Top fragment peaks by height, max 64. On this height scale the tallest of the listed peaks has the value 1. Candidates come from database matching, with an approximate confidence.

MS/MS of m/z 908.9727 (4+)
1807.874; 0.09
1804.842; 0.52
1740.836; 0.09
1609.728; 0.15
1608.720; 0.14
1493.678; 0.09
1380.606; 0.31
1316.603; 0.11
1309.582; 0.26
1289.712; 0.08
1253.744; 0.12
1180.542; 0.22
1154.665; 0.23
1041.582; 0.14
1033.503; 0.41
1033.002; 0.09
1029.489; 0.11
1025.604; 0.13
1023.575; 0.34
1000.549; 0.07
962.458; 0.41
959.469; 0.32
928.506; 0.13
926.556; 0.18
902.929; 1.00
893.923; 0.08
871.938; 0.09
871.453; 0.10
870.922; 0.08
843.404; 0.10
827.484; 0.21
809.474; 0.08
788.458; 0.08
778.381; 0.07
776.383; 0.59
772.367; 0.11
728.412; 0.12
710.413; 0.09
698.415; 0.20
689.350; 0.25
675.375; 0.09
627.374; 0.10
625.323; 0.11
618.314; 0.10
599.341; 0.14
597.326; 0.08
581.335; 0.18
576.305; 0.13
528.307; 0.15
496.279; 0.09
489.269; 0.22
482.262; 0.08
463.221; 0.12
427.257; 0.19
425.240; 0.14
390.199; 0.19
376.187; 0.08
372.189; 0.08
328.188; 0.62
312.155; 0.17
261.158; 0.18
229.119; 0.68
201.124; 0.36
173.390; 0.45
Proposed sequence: DLVVTAVETLLVSDLFLPVDIAEM[Oxidation]AWSAEVENK
ID confidence: almost certain, 99%
Calculated mass: 3631.8583 Da | Bond coverage: 26 of 32 | Taxon: Ferrimicrobium acidiphilum | Observed mass: 3631.862 Da | Order not fixed by the main ion series: D1-L2, E8-T9, S13-L15, P18-V19, N32-K33
Peak assignments:
1807.874; 0.09 [?]
1804.842; 0.52 [y16]
1740.836; 0.09 [?]
1609.728; 0.15 [y14 M+1]
1608.720; 0.14 [y14]
1493.678; 0.09 [y13]
1380.606; 0.31 [y12]
1316.603; 0.11 [?]
1309.582; 0.26 [y11]
1289.712; 0.08 [?]
1253.744; 0.12 [b12]
1180.542; 0.22 [y10]
1154.665; 0.23 [b11]
1041.582; 0.14 [b10]
1033.503; 0.41 [y9]
1033.002; 0.09 [y18²⁺]
1029.489; 0.11 [?]
1025.604; 0.13 [?]
1023.575; 0.34 [b10-H2O]
1000.549; 0.07 [?]
962.458; 0.41 [y8]
959.469; 0.32 [y17²⁺]
928.506; 0.13 [b9]
926.556; 0.18 [?]
902.929; 1.00 [y16²⁺]
893.923; 0.08 [y16-H2O²⁺]
871.938; 0.09 [?]
871.453; 0.10 [?]
870.922; 0.08 [?]
843.404; 0.10 [?]
827.484; 0.21 [?]
809.474; 0.08 [?]
788.458; 0.08 [?]
778.381; 0.07 [?]
776.383; 0.59 [y7]
772.367; 0.11 [?]
728.412; 0.12 [?]
710.413; 0.09 [?]
698.415; 0.20 [b7]
689.350; 0.25 [y6]
675.375; 0.09 [?]
627.374; 0.10 [?]
625.323; 0.11 [int PVDIAE]
618.314; 0.10 [y5]
599.341; 0.14 [b6]
597.326; 0.08 [?]
581.335; 0.18 [b6-H2O]
576.305; 0.13 [?]
528.307; 0.15 [b5]
496.279; 0.09 [int PVDIA]
489.269; 0.22 [y4]
482.262; 0.08 [?]
463.221; 0.12 [int SDLF]
427.257; 0.19 [b4]
425.240; 0.14 [int LPVD]
390.199; 0.19 [y3]
376.187; 0.08 [int DLF]
372.189; 0.08 [y3-H2O]
328.188; 0.62 [b3]
312.155; 0.17 [int PVD]
261.158; 0.18 [y2]
229.119; 0.68 [b2]
201.124; 0.36 [a2]
173.390; 0.45 [?]

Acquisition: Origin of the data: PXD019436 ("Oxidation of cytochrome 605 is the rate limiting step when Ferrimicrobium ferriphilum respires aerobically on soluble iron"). The sample was obtained from Ferrimicrobium acidiphilum DSM 19497. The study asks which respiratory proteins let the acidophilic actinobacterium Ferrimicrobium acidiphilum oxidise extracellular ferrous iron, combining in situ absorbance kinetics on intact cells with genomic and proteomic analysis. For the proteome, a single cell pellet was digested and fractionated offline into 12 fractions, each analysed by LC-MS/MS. The sample: run type: fraction series; strain: DSM 19497; material: cells; fraction: basic reverse phase fraction 03. The proteins had been digested by trypsin. Mass spectrometer: Orbitrap Fusion. Fragmentation method: HCD.